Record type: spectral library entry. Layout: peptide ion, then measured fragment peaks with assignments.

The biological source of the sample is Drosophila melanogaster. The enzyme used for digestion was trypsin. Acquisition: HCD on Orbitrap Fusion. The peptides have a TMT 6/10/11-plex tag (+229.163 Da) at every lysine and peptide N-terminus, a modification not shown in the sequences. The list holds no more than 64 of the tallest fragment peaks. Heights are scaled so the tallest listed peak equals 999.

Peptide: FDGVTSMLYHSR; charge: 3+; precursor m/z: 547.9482
136.076; 139 immonium Y
143.082; 67
156.077; 121
171.077; 77
175.119; 292 y1
191.085; 55 SM-CO internal
200.109; 124 y3++
217.137; 63
219.080; 52 SM internal
225.098; 67 HS internal
230.170; 254 intact tag
248.181; 95
257.125; 50
262.151; 247 y2
273.135; 49 YH-CO internal
281.640; 84 y4++
284.103; 46
301.130; 199 YH internal
338.182; 57 y5++
343.254; 47
358.229; 129
364.173; 50
366.200; 122
374.215; 69
375.206; 64
376.276; 45
377.239; 101 b1
382.183; 167 y3-NH3
399.210; 471 y3
400.711; 61
409.716; 80
414.214; 61 LYH internal
416.271; 70
471.313; 124
473.292; 149
492.266; 476 b2
515.339; 152
521.292; 50 a3
545.247; 91 y4-NH3
558.382; 43
562.273; 999 y4
586.377; 109
620.361; 501 a4
648.356; 743 b4
658.330; 54 y5-NH3
659.328; 63
675.358; 778 y5
705.378; 80
721.409; 43 a5
725.477; 80
730.363; 55
731.395; 274 b5-H2O
749.404; 267 b5
800.415; 55
806.399; 321 y6
808.441; 91 a6
818.426; 343 b6-H2O
836.436; 438 b6
893.431; 377 y7
937.581; 47
939.482; 62 a7
949.467; 79 b7-H2O
967.477; 145 b7
994.479; 152 y8
Match probability: 0.99

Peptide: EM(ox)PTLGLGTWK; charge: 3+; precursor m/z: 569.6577
120.081; 130
136.076; 54
143.118; 79 LG-CO internal
159.092; 174 immonium W
171.113; 144 LG internal
181.097; 79
230.170; 486 intact tag
253.627; 98
273.167; 156 y2-NH3++
311.673; 83
315.259; 55
329.675; 136
331.218; 56 a1
338.680; 52
343.254; 153
343.672; 272
351.710; 167 y4-H2O++
352.677; 150
359.212; 214 b1
376.275; 999 y1
386.216; 100
400.214; 58
414.255; 53
437.730; 80
442.249; 144 b2-CH4SO
445.296; 62
448.801; 54
463.307; 52
474.294; 74
490.289; 114
506.247; 553 b2
513.322; 91
562.354; 661 y2
577.844; 117
609.362; 52
612.355; 52
621.362; 133
622.339; 64
633.360; 58
637.357; 116
640.350; 155 b4-CH4SO
641.873; 73
660.321; 71
663.402; 205 y3
676.353; 52 a4
686.337; 139 b4-H2O
702.413; 330 y4-H2O
704.348; 269 b4
706.394; 55
720.424; 585 y4
725.439; 82
736.425; 58
753.433; 93 b5-CH4SO
788.426; 67
789.436; 91 a5
810.455; 355 b6-CH4SO
815.496; 51 y5-H2O
817.432; 145 b5
872.519; 160 y6-H2O
874.453; 591 b6
890.529; 122 y6
923.539; 58 b7-CH4SO
980.559; 53 b8-CH4SO
987.538; 59 b7
Match probability: 0.99

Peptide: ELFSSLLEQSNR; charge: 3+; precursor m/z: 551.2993
120.081; 306 immonium F
158.092; 55 y1-NH3
173.128; 56
175.119; 185 y1
199.180; 45
202.082; 36 SN internal
212.102; 42
215.138; 82 LE-CO internal
230.170; 180 intact tag
240.097; 86
243.133; 69 LE internal
255.108; 58
263.138; 240
272.134; 88 y2-NH3
289.161; 81 y2
329.237; 54
331.217; 82 a1
342.140; 51
344.696; 43
359.166; 93 y3-NH3
359.212; 324 b1
376.193; 295 y3
376.275; 39
428.306; 120
444.300; 103 a2
469.214; 39
472.295; 785 b2
478.252; 69
486.240; 91 y4-H2O
487.224; 145 y4-NH3
504.251; 579 y4
510.304; 71
515.635; 47
515.969; 120
521.638; 45
521.973; 140
522.307; 179
577.317; 50
591.369; 87 a3
598.255; 55
615.283; 183 y5-H2O
616.266; 50 y5-NH3
619.363; 408 b3
633.293; 999 y5
641.315; 108
676.384; 92
678.400; 54 a4
688.385; 299 b4-H2O
706.395; 378 b4
729.347; 52 y6-NH3
740.383; 110
746.377; 674 y6
747.421; 41
757.406; 86
765.432; 185 a5
775.417; 727 b5-H2O
775.451; 38
793.427; 753 b5
840.455; 44
859.461; 71 y7
878.517; 106 a6
888.501; 143 b6-H2O
906.511; 233 b6
946.492; 43 y8
Match probability: 0.99

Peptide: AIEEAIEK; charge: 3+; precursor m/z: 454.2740
157.133; 45
176.159; 14
188.159; 12
193.652; 11
215.139; 27 IE-CO internal
230.170; 207 intact tag
241.081; 29
243.133; 14 IE internal
244.157; 44 y2-H2O++
248.180; 11
273.212; 58 a1
301.207; 222 b1
331.254; 11
359.249; 11 y1-NH3
376.275; 502 y1
384.244; 21
386.296; 71 a2
414.291; 289 b2
487.307; 167 y2-H2O
504.315; 19
505.317; 986 y2
515.338; 86 a3
542.329; 10
543.333; 559 b3
567.344; 13
595.339; 30
618.402; 179 y3
644.381; 240 a4
654.365; 20 b4-H2O
671.370; 14
672.375; 999 b4
680.428; 32
689.439; 34 y4
697.407; 34
708.424; 10
715.418; 116 a5
725.402; 23 b5-H2O
743.413; 412 b5
Match probability: 0.99